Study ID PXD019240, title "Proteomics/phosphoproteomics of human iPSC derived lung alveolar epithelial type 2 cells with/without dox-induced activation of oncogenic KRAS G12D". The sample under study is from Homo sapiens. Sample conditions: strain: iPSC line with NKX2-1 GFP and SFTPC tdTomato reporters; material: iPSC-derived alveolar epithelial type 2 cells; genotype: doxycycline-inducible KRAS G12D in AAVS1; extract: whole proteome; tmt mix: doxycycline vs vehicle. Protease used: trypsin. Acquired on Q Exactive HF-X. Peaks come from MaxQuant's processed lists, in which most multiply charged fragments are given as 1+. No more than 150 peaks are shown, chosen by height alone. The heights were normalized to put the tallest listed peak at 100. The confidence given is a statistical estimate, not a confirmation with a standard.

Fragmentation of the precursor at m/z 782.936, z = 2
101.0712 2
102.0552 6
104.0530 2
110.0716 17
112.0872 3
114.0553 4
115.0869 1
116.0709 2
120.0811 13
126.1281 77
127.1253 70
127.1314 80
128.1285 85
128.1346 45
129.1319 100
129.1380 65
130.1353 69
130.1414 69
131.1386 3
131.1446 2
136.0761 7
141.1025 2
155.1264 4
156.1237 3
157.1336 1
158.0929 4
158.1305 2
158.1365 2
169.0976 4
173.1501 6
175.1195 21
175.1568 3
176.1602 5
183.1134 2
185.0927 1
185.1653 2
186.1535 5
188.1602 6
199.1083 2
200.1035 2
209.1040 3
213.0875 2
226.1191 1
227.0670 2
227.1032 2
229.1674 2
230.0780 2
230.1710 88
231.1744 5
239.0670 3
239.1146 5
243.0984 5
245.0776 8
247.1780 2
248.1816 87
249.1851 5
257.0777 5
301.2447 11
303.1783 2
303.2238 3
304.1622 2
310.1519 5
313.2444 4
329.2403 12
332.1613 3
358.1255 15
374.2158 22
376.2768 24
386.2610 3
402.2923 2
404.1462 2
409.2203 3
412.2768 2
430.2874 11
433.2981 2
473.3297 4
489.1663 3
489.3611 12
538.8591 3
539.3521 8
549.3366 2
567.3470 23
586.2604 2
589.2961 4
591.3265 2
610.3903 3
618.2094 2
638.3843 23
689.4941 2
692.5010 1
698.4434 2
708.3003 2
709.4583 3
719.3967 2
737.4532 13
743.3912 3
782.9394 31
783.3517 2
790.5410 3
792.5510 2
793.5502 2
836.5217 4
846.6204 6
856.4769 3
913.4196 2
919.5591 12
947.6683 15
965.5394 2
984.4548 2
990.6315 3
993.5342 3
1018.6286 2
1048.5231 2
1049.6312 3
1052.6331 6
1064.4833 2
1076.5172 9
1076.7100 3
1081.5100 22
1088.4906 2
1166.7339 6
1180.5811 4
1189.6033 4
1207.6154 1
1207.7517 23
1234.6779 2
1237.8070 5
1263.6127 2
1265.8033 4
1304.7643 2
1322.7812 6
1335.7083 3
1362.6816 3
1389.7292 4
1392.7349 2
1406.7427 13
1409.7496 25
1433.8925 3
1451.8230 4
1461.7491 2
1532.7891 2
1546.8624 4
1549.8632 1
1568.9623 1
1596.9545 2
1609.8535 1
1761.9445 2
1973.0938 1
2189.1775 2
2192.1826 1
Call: (+42.01)-AEDMETK(+229.16)IK(+229.16)
Est. probability: 0.99
Modified residues: acetylation on the N-terminus, a TMT 6/10/11-plex tag on K7 and a TMT 6/10/11-plex tag on K9; Elemental formula: C62[13C]8H119N13[15N]2O22S; Theoretical neutral mass: 1563.8584 Da; Intensity explained: 61%; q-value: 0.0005; Species: Homo sapiens; Observed mass: 1563.857 Da; Residues whose order the peaks leave open: none
Peak assignments:
E immonium 102.0552
M immonium 104.0530
b1 114.0553
reporter 126.1281
reporter 127.1253
reporter 127.1314
reporter 128.1285
reporter 128.1346
reporter 129.1319
reporter 129.1380
reporter 130.1353
reporter 130.1414
reporter 131.1386
reporter 131.1446
intact tag 230.1710
intact tag 13C 231.1744
b2 243.0984
b3 358.1255
y1 376.2768
b4 489.1663
y2 489.3611
y5++ 538.8591
b5 618.2094
parent++ 782.9394
y3 846.6204
y4 947.6683
a7 1048.5231
b7 1076.5172
y5 1076.7100
b8 1189.6033
y6 1207.7517
y7-H2O 1304.7643
y7 1322.7812
y8 1451.8230